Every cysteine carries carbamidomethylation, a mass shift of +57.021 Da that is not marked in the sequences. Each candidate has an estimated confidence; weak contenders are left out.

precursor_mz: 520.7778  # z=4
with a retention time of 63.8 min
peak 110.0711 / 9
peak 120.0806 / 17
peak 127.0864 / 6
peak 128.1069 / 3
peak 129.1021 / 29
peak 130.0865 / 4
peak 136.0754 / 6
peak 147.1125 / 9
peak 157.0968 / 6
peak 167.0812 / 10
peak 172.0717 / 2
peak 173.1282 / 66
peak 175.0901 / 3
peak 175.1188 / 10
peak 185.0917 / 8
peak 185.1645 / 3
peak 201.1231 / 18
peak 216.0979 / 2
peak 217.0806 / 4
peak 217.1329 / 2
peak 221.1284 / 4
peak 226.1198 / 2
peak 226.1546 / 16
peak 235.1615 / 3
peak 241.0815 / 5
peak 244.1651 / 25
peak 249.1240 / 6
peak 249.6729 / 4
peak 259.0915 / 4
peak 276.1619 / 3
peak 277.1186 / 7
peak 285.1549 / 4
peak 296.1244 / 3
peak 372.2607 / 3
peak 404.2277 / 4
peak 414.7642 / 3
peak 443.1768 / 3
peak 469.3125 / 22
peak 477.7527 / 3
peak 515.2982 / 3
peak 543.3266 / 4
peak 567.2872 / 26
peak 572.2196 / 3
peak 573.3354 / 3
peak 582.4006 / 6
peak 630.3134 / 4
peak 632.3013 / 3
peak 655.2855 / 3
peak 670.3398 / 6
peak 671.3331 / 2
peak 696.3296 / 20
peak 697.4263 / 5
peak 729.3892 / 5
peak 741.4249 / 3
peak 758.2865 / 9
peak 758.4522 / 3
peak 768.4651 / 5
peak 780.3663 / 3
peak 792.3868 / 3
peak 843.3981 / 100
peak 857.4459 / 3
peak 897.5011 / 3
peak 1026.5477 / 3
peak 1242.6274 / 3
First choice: LKNGLSQPSEEEADIPKPK (secure)
Theoretical neutral mass: 2079.0848 Da
Intensity explained: 25%
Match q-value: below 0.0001
Protein: Nucleolar RNA helicase 2 (Ddx21, Q9JIK5)
Position in protein: 147-165
Observed mass: 2079.082 Da
Peak labels:
129.1021,y1-H2O
130.0865,y1-NH3
147.1125,y1
226.1546,y2-H2O
235.1615,y4²⁺
244.1651,y2
372.2607,y3
469.3125,y4
582.4006,y5
670.3398,y12²⁺
697.4263,y6
741.4249,b7
768.4651,y7
897.5011,y8
1026.5477,y9
1242.6274,y11

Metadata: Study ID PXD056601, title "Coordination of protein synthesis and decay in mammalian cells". Organism: Mus musculus. Digestion protease: trypsin. Instrument and fragmentation method: Orbitrap Exploris 480, HCD.